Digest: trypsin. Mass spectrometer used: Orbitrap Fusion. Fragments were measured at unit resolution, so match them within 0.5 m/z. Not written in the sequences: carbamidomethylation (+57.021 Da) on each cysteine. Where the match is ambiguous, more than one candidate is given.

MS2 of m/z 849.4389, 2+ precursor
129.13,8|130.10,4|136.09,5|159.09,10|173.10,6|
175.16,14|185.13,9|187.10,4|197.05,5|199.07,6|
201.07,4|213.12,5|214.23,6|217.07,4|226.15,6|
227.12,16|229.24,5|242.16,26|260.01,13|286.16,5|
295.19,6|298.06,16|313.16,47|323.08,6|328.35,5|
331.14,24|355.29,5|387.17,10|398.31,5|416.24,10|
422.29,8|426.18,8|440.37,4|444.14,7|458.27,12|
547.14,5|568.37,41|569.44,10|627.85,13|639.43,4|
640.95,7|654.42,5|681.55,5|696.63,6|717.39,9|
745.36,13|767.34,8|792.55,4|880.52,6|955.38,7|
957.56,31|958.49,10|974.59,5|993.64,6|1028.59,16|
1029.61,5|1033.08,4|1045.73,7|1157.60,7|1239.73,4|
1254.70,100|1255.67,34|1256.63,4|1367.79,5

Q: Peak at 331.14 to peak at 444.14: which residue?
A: The gap comes to 113.00. The residue that fits is leucine or isoleucine (L/I), residue mass 113.08.

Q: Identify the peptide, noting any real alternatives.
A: SATALPEAPDATDVIAR (0.99)

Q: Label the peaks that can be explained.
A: 159.09 -> b2, 175.16 -> y1, 229.24 -> y2-NH3, 242.16 -> b3-H2O, 260.01 -> b3, 313.16 -> b4-H2O, 331.14 -> b4, 416.24 -> a5, 426.18 -> b5-H2O, 440.37 -> y4-H2O, 444.14 -> b5, 458.27 -> y4, 627.85 -> y12++, 745.36 -> y7, 957.56 -> y9, 958.49 -> y9 iso1, 1028.59 -> y10, 1029.61 -> y10 iso1, 1157.60 -> y11, 1254.70 -> y12, 1255.67 -> y12 iso1, 1367.79 -> y13

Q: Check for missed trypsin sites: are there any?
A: Missed cleavages: none.

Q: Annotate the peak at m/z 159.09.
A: The signal at m/z 159.09 is annotated b2: the first 2 residues (SA), charge 1+.

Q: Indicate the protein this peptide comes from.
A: L-cysteine:1D-myo-inositol 2-amino-2-deoxy-alpha-D-glucopyranoside ligase (mshC, A0QZY0), residues 345 to 361.